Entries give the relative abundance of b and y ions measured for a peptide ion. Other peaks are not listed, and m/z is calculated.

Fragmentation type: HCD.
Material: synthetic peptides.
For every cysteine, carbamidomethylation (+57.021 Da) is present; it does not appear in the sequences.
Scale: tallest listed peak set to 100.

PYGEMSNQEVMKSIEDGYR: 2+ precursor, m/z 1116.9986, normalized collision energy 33
175.119 22 y1
261.123 13 b2
318.145 15 b3
395.204 100 y3
447.187 35 b4
510.231 22 y4
578.228 13 b5
639.273 16 y5
665.260 10 b6
752.357 16 y6
779.303 5 b7
828.388 4 y14++
839.389 54 y7
893.909 4 y15++
907.361 5 b8
967.484 31 y8
986.941 15 y17++
1036.404 15 b9
1068.472 5 y18++
1098.525 39 y9
1135.472 9 b10
1197.593 25 y10
1326.636 18 y11
1454.694 11 y12
1568.737 3 y13
1655.769 8 y14

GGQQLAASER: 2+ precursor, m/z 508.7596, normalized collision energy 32
115.050 10 b2
175.119 16 y1
243.109 21 b3
304.162 13 y2
371.167 11 b4
391.194 20 y3
462.231 44 y4
484.251 5 b5
533.268 100 y5
555.289 3 b6
646.352 63 y6
774.410 27 y7

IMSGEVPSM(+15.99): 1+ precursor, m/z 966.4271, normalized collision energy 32
166.053 13 y1
245.132 3 b2
253.085 21 y2
332.164 1 b3
350.138 100 y3
389.185 1 b4
449.206 8 y4
518.228 7 b5
617.296 4 b6
714.349 1 b7

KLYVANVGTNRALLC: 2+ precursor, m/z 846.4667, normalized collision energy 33
179.048 26 y1
242.186 18 b2
292.133 16 y2
405.250 26 b3
502.271 2 y9++
504.318 23 b4
559.293 1 y10++
575.355 15 b5
608.844 3 b11++
632.355 6 y5
644.362 9 b12++
689.398 6 b6
700.904 11 b13++
746.398 8 y6
757.446 8 b14++
788.466 8 b7
845.488 1 b8
847.445 11 y7
904.467 86 y8
1003.535 32 y9
1117.578 56 y10
1188.615 100 y11
1216.680 1 b11
1287.684 48 y12
1400.801 3 b13
1450.747 50 y13
1513.885 2 b14
1563.831 18 y14

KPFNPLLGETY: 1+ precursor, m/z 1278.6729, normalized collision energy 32
487.266 32 b4
582.277 12 y5
584.319 10 b5
697.403 57 b6
792.414 81 y7
810.487 100 b7
867.509 22 b8
996.551 48 b9
1097.599 25 b10

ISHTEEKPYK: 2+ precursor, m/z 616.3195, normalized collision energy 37
147.113 47 y1
201.123 6 b2
310.176 32 y2
338.182 22 b3
407.229 100 y3
516.261 26 y8++
535.324 19 y4
559.777 18 y9++
894.457 55 y7

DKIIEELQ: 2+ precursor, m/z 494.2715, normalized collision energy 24
147.076 100 y1
244.129 28 b2
260.160 38 y2
357.213 9 b3
389.203 7 y3
421.237 3 b7++
470.297 29 b4
518.246 18 y4
599.340 12 b5
631.330 4 y5
728.383 28 b6
744.414 3 y6
841.467 42 b7

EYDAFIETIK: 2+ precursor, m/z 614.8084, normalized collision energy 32
147.113 19 y1
260.197 13 y2
293.113 7 b2
361.245 33 y3
375.723 4 y6++
408.140 8 b3
479.177 3 b4
490.287 52 y4
603.371 90 y5
626.246 1 b5
750.440 100 y6
821.477 49 y7
936.504 76 y8
1099.567 4 y9

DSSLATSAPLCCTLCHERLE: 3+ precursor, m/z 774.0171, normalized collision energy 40
148.060 100 y1
203.066 40 b2
261.145 26 y2
290.098 45 b3
342.177 12 y5++
403.182 9 b4
417.246 81 y3
474.219 13 b5
546.288 61 y4
683.347 79 y5
689.289 35 y10++
745.831 13 y11++
794.357 33 y12++
843.378 83 y6
956.462 46 y7
1057.510 39 y8
1217.540 47 y9
1377.571 35 y10

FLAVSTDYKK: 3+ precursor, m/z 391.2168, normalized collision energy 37
147.113 44 y1
219.639 11 y3++
261.160 65 b2
275.208 100 y2
277.153 2 y4++
327.676 5 y5++
332.197 21 b3
371.193 4 y6++
420.727 2 y7++
438.271 77 y3
553.298 29 y4
654.346 23 y5
741.378 85 y6
840.446 13 y7
911.483 7 y8

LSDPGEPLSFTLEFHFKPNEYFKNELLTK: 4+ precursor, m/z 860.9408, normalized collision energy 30
147.113 11 y1
201.123 25 b2
248.160 19 y2
316.150 28 b3
361.245 7 y3
423.258 2 y7++
470.225 5 b5
474.329 8 y4
578.324 3 y9++
599.267 37 b6
603.371 2 y5
636.672 3 y15+++
642.845 2 y10++
685.695 8 y16+++
696.320 2 b7
717.414 9 y6
748.393 22 y12++
766.404 2 y18+++
800.086 4 y19+++
812.441 10 y13++
845.509 4 y7
849.109 7 y20+++
878.120 13 y21+++
885.975 10 y14++
915.814 5 y22+++
948.165 100 y23+++
954.504 11 y15++
991.180 3 y24+++
992.578 6 y8
1010.187 5 y25+++
1028.039 11 y16++
1042.538 35 y26+++
1092.560 12 y17++
1149.102 6 y18++
1155.641 4 y9
1199.626 11 y19++
1273.160 7 y20++
1316.676 17 y21++
1373.218 3 y22++
1421.744 21 y23++
1495.779 13 y12
1514.776 3 y25++
1623.874 3 y13

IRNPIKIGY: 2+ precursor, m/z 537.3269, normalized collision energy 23
182.081 25 y1
239.103 14 y2
270.192 4 b2
352.187 29 y3
361.737 7 b6++
384.235 12 b3
418.279 100 b7++
446.790 33 b8++
480.282 17 y4
594.372 41 b5
690.419 9 y6
722.467 61 b6
804.461 5 y7
835.551 8 b7

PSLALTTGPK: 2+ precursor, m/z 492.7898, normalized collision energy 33
147.113 4 y1
185.092 57 b2
244.166 13 y2
298.176 17 b3
301.187 21 y3
369.213 11 b4
400.747 1 y8++
402.235 18 y4
482.297 2 b5
503.282 24 y5
616.366 35 y6
687.404 67 y7
800.488 62 y8
887.520 100 y9